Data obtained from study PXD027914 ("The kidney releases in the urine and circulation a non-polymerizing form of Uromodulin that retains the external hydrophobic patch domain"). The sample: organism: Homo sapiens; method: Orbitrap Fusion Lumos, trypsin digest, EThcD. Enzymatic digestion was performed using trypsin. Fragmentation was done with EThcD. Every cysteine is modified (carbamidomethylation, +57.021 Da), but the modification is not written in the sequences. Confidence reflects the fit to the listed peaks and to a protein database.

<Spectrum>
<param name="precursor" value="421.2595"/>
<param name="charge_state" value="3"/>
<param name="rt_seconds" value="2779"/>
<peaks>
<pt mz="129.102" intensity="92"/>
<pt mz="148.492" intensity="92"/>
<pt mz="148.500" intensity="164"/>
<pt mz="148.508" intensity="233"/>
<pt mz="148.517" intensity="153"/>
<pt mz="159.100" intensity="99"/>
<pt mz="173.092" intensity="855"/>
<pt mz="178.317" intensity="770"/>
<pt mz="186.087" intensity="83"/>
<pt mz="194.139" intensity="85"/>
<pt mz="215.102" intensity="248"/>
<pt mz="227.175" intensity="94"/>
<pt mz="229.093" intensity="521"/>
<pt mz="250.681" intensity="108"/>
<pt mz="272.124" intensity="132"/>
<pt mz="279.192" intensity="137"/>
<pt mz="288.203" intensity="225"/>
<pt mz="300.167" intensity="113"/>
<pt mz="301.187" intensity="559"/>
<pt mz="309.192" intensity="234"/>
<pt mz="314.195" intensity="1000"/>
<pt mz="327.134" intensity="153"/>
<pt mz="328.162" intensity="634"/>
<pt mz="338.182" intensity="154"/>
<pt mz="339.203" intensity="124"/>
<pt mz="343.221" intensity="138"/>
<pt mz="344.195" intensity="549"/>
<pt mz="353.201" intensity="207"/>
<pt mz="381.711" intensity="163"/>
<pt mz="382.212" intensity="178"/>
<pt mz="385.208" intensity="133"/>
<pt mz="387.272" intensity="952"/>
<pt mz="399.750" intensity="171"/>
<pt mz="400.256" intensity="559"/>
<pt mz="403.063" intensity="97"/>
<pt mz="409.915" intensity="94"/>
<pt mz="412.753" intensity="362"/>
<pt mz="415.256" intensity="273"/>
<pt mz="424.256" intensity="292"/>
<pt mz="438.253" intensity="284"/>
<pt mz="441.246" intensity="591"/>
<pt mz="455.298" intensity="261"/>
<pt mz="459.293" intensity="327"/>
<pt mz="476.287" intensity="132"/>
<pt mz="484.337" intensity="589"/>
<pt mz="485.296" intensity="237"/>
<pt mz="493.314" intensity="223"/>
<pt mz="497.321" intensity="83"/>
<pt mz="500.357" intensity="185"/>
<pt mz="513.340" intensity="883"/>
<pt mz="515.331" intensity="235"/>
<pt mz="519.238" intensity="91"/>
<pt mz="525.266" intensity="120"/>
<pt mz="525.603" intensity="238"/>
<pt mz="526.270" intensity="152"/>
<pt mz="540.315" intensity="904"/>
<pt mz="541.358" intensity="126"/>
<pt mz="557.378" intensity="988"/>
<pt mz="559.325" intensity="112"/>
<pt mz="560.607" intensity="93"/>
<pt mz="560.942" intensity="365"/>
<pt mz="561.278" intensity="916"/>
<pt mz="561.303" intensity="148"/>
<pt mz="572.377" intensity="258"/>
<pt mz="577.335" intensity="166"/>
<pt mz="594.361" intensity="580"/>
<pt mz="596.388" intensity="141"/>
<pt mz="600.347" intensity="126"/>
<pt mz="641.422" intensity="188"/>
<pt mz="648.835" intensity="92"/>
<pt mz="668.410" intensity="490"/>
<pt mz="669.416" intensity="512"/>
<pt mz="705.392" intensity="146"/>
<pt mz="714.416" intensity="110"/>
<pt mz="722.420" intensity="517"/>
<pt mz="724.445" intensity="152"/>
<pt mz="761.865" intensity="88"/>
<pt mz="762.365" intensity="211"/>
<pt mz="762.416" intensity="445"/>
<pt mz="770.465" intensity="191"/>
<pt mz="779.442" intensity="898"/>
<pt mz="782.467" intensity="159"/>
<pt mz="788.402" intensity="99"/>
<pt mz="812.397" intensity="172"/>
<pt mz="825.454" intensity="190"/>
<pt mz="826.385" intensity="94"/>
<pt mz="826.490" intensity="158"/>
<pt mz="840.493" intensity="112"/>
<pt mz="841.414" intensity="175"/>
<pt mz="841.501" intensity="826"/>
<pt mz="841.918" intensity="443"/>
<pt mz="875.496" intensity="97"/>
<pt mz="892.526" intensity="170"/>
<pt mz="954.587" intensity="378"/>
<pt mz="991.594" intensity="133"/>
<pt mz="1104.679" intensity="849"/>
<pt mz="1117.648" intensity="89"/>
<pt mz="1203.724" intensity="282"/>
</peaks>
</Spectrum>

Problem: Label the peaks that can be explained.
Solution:
288.203,y2
387.272,y3
194.139,y3^2+
500.357,y4
250.681,y4^2+
557.378,y5
279.192,y5^2+
343.221,y6^2+
159.100,z1
484.337,z4
541.358,z5
669.416,z6
770.465,z7
841.501,z8
954.587,z9
1117.648,z10
559.325,z10^2+
476.287,b4
577.335,b5
705.392,b6
353.201,b6^2+
762.416,b7
381.711,b7^2+
875.496,b8
438.253,b8^2+
309.192,c2
493.314,c4
594.361,c5
722.420,c6
779.442,c7
892.526,c8
991.594,c9
1104.679,c10
668.410,y6-NH3
840.493,y8-NH3
344.195,b6-H2O^2+
415.256,precursor-H2O^3+
173.092,int(AT)
186.087,int(QG)

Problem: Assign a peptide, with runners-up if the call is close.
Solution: KYLATQGIVIR
Probability correct: 0.99

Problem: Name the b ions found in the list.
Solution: b4, b5, b6, b7 and b8.

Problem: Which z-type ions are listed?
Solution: z1, z4, z5, z6, z7, z8, z9 and z10.

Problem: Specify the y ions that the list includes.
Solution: y2, y3, y4, y5 and y6.